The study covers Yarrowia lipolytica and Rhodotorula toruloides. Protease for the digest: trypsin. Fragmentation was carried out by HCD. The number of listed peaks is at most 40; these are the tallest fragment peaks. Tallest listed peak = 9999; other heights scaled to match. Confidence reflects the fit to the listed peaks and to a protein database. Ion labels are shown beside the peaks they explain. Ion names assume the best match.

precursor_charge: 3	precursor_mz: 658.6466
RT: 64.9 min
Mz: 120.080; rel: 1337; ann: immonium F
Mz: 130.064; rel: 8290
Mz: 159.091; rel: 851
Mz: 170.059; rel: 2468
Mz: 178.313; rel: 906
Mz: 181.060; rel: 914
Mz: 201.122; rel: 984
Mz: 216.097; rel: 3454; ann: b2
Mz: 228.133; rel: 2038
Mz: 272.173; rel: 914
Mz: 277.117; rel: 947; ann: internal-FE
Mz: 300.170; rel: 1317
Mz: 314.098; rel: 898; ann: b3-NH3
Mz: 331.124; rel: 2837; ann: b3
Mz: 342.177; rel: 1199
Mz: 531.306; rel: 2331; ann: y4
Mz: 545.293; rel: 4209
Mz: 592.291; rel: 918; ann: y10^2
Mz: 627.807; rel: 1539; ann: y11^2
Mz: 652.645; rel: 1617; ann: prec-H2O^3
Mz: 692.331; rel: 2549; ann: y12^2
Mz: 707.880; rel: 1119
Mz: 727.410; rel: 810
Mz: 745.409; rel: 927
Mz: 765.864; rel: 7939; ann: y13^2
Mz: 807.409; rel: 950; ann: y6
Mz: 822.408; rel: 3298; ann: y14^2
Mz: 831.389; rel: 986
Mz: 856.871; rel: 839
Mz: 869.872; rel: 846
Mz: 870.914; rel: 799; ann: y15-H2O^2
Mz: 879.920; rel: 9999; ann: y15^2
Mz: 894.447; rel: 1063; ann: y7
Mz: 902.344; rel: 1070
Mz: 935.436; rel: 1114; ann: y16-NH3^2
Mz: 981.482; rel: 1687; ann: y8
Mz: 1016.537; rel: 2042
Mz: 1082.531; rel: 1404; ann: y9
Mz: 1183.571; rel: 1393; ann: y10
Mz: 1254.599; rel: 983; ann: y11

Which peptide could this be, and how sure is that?
1. SQDLFEATTSSFEPMRK 0.99